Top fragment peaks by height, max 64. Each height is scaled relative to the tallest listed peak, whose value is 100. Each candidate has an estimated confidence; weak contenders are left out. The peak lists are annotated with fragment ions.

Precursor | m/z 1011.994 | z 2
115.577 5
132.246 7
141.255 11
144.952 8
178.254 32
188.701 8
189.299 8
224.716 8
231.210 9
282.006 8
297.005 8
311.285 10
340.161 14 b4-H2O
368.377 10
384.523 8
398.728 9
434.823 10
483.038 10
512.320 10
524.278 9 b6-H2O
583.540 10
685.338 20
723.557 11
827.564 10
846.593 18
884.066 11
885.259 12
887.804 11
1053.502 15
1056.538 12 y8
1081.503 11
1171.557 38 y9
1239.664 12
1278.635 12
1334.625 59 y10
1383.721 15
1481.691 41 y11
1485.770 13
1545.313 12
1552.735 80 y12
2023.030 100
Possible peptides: {"SVNGLAFYDWDNTELIR[+10.0083]": "probable"}
Modifications: a heavy SILAC label on R17 | Formula: C85[13C]6H133N19[15N]4O29 | Monoisotopic mass: 2021.9722 Da | Backbone bonds with an ion: 5 of 16 | Protein's organism: Homo sapiens | Precursor neutral mass: 2021.973 Da | Order taken from the database: S1-L5, W10-R17

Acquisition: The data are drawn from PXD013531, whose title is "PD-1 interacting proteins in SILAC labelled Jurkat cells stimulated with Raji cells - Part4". organism=Homo sapiens. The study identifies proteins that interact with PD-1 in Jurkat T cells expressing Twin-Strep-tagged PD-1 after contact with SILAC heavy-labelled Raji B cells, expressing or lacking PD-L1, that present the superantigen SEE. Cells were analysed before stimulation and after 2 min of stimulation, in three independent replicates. Enzyme used for proteolysis: trypsin. Acquired on Orbitrap Fusion Lumos. Fragments with a clear isotope pattern were recalculated as singly charged ions.